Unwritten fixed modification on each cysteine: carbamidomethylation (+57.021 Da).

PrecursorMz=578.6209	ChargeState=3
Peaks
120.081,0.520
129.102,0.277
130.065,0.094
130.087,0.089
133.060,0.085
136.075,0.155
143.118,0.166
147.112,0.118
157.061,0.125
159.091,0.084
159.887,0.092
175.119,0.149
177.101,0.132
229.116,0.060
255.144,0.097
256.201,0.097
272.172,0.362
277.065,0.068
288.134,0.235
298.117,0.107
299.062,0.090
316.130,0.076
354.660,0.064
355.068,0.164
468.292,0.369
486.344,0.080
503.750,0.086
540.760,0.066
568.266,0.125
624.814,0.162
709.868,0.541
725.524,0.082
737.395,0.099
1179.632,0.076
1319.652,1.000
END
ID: EWVAIESDSVQPVPR and a sodium ion in place of a proton (+21.982 Da), position not fixed by the fragments
Certainty: high, 90%
Lower-ranked matches: none in contention
Source protein: Beta-Ala-His dipeptidase (CNDP1, Q96KN2)
Peak labels: y1 at 175.12, y2 at 272.17, y4 at 468.29, y9²⁺ at 503.75, y10²⁺ at 568.27, y11²⁺ at 624.81, y12 at 1319.65, y13²⁺ at 709.87, b2 at 316.13, y2-NH3 at 255.14, b2-H2O at 298.12, a2 at 288.13, imm(W) at 159.09

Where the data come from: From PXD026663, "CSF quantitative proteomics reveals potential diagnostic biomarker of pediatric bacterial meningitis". The material is from Homo sapiens. Sample details: material: cerebrospinal fluid. Proteolysis: trypsin. The instrument used was Q Exactive. Peaks come from MaxQuant's processed lists, in which most multiply charged fragments are given as 1+.